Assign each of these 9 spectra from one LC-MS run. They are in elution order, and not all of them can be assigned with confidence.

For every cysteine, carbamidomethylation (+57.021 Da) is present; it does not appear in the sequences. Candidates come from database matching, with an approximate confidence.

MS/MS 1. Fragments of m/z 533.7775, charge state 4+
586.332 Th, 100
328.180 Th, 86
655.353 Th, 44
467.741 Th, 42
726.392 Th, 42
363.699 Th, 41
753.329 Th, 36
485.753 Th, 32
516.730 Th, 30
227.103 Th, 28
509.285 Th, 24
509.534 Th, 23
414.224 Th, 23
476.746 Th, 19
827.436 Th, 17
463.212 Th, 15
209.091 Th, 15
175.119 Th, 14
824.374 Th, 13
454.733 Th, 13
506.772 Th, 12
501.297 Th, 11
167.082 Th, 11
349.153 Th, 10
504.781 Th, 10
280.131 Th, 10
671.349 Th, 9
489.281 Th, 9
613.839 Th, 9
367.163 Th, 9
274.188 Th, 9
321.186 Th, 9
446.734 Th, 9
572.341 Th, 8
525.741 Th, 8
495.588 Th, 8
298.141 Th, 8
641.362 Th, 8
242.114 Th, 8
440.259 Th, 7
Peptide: no peptide assigned

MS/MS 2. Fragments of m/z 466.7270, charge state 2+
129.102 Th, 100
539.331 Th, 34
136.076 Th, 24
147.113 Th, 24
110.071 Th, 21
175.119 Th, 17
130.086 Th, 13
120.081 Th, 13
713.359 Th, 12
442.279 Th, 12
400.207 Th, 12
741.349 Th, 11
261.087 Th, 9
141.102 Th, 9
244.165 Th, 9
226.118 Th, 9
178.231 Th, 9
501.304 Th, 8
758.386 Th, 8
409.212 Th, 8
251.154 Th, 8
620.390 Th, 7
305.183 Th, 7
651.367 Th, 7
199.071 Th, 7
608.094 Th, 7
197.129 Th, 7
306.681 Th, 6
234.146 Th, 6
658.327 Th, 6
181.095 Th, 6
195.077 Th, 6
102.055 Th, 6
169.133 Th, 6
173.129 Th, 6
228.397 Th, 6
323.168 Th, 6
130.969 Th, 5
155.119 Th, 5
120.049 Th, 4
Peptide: no reliable match

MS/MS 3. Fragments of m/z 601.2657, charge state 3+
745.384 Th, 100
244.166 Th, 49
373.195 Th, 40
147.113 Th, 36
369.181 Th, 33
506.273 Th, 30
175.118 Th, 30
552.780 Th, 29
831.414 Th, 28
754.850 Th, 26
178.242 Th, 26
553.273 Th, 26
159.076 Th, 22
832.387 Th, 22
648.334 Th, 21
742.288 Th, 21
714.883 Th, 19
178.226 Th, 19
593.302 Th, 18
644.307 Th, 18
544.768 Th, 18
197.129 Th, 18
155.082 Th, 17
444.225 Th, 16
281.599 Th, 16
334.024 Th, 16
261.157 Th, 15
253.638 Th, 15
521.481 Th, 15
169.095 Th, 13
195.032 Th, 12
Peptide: not identified

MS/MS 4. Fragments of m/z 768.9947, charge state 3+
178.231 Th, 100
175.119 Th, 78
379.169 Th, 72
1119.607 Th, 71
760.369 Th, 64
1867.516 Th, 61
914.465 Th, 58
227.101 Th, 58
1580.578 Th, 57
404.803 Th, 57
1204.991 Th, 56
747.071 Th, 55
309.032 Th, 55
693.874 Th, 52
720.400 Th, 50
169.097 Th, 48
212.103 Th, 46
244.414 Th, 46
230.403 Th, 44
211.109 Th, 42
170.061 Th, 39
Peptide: unassigned

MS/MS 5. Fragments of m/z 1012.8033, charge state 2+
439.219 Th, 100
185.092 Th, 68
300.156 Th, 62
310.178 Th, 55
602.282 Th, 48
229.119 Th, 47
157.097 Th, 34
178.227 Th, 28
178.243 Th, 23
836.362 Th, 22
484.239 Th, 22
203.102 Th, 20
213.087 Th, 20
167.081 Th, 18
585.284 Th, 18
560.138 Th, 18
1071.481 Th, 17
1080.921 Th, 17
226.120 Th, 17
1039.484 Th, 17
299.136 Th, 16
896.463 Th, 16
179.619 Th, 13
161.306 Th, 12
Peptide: not identified

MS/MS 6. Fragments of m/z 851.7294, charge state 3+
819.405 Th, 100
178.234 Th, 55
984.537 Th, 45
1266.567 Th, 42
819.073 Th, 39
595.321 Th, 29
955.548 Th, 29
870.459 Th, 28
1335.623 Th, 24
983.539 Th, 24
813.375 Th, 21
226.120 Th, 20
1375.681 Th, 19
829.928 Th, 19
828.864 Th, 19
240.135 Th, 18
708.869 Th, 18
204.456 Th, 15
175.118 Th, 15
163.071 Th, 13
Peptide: no confident match

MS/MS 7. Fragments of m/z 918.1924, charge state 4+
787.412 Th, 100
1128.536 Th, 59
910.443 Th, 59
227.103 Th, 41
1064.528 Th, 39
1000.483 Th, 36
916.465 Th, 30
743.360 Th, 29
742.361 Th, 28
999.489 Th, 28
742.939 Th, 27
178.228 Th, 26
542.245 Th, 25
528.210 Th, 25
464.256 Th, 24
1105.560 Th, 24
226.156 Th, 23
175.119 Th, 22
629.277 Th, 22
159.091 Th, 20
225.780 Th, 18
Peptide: not identified

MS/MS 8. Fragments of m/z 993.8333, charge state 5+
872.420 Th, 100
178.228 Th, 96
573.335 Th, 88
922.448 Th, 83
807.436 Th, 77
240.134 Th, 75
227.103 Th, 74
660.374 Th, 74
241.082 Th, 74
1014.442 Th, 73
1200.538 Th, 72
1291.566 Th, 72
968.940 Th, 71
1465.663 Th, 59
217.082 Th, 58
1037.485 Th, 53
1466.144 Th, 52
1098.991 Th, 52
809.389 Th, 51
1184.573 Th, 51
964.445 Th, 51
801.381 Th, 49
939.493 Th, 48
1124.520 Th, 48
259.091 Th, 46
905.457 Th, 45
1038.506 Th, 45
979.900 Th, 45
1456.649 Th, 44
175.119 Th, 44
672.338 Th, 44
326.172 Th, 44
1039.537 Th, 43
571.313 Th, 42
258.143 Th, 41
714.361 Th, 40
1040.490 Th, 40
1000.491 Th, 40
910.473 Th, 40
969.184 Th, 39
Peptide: no confident match

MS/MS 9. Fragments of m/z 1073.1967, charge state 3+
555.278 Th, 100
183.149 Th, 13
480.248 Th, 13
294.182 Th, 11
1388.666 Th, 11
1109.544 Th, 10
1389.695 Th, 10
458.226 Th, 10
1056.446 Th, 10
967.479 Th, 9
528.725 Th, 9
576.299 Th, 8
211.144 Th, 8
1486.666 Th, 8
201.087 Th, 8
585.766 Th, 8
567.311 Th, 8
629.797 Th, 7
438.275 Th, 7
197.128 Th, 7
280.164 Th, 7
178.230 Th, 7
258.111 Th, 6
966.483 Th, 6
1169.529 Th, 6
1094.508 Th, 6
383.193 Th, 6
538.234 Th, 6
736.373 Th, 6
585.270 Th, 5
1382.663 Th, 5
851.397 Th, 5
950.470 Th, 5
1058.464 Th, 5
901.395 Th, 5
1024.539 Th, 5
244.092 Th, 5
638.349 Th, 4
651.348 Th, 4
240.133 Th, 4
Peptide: unassigned

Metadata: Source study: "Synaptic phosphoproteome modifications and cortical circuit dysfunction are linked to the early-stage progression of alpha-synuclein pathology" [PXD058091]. Taxonomy: Mus musculus. Cleavage enzyme: trypsin. Acquisition: HCD on Orbitrap Fusion Lumos.